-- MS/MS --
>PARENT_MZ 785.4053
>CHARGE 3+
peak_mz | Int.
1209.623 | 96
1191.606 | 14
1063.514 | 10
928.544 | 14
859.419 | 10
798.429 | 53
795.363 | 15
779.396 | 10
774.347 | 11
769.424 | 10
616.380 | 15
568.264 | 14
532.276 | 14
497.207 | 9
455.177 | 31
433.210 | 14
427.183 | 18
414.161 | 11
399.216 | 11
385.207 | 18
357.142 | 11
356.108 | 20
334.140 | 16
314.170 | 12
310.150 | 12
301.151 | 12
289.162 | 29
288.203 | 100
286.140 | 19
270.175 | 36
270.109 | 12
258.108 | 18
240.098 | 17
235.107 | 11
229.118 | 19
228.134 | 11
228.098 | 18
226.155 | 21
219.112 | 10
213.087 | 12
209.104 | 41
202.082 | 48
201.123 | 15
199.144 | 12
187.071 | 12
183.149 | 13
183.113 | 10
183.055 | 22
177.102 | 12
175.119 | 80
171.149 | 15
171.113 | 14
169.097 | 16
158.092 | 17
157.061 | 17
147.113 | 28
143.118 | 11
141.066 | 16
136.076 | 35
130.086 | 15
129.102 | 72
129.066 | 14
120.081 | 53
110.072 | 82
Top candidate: GTEQVVVDAFVPPRPPNTTSDK [60%] / anything else [40%]
Identified fragments:
120.081 → immonium F
129.102 → y(1)-H2O
130.086 → y(1)-NH3
141.066 → b(2)-H2O
147.113 → y(1)
270.109 → b(3)-H2O
779.396 → prec-H2O^3
859.419 → y(8)
1191.606 → y(11)-H2O
1209.623 → y(11)

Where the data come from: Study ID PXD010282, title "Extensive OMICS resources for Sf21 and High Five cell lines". Organisms in this study: Spodoptera frugiperda and Trichoplusia ni. Sample conditions: strain: Sf21; material: cells; extract: tryptic peptides, high pH reversed-phase prefractionated; method: MaxQuant Andromeda peak list, HCD FTMS. Protease for the digest: trypsin. Multiply charged fragments may be listed at their singly charged m/z, since the data were charge-deconvoluted.